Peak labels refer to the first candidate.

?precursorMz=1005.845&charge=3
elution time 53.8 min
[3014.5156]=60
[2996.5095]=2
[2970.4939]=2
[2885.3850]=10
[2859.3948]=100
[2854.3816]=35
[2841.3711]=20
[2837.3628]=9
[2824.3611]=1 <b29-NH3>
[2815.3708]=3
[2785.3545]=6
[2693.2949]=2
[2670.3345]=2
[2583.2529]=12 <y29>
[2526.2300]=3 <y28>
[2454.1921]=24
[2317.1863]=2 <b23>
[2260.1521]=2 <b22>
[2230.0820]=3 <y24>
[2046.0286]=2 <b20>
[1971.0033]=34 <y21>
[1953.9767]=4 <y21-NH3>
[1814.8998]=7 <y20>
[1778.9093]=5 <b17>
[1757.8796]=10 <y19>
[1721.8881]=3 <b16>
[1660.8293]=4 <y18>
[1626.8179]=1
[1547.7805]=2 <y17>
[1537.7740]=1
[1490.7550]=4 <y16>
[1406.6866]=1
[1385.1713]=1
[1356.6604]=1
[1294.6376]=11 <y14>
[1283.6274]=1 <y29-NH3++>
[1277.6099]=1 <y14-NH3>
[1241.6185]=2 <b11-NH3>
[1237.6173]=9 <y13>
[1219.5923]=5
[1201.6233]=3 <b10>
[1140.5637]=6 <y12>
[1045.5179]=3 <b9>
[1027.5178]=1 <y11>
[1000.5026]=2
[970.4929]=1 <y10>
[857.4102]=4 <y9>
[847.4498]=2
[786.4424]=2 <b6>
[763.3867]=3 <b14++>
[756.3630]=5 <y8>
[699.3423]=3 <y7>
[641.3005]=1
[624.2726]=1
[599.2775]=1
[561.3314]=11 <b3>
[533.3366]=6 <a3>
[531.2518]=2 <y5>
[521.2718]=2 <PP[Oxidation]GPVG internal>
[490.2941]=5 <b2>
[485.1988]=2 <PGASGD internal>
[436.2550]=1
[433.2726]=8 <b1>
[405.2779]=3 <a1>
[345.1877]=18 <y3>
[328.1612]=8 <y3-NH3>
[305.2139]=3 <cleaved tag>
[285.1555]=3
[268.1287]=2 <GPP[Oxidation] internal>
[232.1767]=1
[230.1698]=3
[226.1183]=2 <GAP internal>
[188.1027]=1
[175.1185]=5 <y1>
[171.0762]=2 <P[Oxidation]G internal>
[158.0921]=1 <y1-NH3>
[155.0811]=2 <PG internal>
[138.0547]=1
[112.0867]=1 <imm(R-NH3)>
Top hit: [TMTpro]-QGAPGASGDRGPP[Oxidation]GPVGPP[Oxidation]GLTGPAGEP[Oxidation]GR
Estimated probability: 75%
Neutral mass: 3014.513 Da

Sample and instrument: The sample originates from Mus musculus. Conditions of this sample: material: chondrocytes; extract: total protein (unenriched); fraction: 07. The peptides result from digestion with trypsin. MS instrument: Orbitrap Fusion Lumos.